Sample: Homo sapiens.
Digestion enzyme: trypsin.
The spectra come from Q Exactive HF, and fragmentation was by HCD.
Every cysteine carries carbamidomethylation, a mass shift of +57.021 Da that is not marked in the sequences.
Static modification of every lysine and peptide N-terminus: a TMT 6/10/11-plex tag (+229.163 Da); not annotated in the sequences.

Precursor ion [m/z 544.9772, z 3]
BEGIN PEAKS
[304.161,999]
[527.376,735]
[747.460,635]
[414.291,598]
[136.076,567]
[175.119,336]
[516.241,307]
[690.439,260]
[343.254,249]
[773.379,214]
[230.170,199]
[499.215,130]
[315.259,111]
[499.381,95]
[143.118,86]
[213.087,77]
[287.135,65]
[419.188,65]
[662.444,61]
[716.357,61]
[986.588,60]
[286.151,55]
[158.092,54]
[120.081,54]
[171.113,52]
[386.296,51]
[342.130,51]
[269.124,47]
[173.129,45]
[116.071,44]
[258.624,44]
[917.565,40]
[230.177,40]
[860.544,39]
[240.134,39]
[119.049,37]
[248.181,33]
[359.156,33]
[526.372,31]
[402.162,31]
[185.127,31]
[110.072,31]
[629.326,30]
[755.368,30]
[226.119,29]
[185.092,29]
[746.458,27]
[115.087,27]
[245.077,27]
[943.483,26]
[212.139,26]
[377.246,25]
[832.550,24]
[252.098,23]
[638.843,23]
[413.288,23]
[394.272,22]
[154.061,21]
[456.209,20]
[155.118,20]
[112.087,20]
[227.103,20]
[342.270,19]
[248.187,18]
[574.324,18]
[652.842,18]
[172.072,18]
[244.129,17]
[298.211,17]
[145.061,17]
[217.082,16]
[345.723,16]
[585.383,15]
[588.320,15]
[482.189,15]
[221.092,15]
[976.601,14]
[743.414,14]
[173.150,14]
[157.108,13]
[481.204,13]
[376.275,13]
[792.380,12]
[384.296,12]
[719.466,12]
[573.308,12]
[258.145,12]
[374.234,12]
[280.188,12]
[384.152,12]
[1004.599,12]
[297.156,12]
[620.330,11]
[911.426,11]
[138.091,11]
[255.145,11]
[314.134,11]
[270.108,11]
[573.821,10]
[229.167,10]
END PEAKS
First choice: IALYGLGSIPDER - confident
Calculated mass: 1631.9086 Da; Error: +0.7 ppm; Intensity explained: 86%; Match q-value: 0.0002; Source protein: Double-strand break repair protein MRE11 (MRE11, P49959); Position in protein: 176-188; Taxon: Homo sapiens; Neutral mass: 1631.910 Da; Stretches of unproven order: none
Fragment annotation: 112.087: imm(R-NH3), 136.076: imm(Y), 143.118: int(GL-CO), 145.061: int(GS), 157.108: y1-H2O, 158.092: y1-NH3, 171.113: int(GL), 175.119: y1, 185.092: int(PD-CO), 185.127: int(AL), 213.087: int(PD), 217.082: int(DE-CO), 221.092: int(YG), 230.170: whole tag, 240.134: int(LGS-H2O), 245.077: int(DE), 258.145: int(LGS), 258.624: y4²⁺, 286.151: y2-H2O, 287.135: y2-NH3, 304.161: y2, 315.259: a1, 342.130: int(PDE), 343.254: b1, 386.296: a2, 402.162: y3-NH3, 414.291: b2, 419.188: y3, 499.215: y4-NH3, 499.381: a3, 516.241: y4, 527.376: b3, 629.326: y5, 662.444: a4, 690.439: b4, 716.357: y6, 719.466: a5, 747.460: b5, 755.368: y7-H2O, 773.379: y7, 832.550: a6, 860.544: b6, 917.565: b7, 943.483: y9, 976.601: a8, 986.588: b8-H2O, 1004.599: b8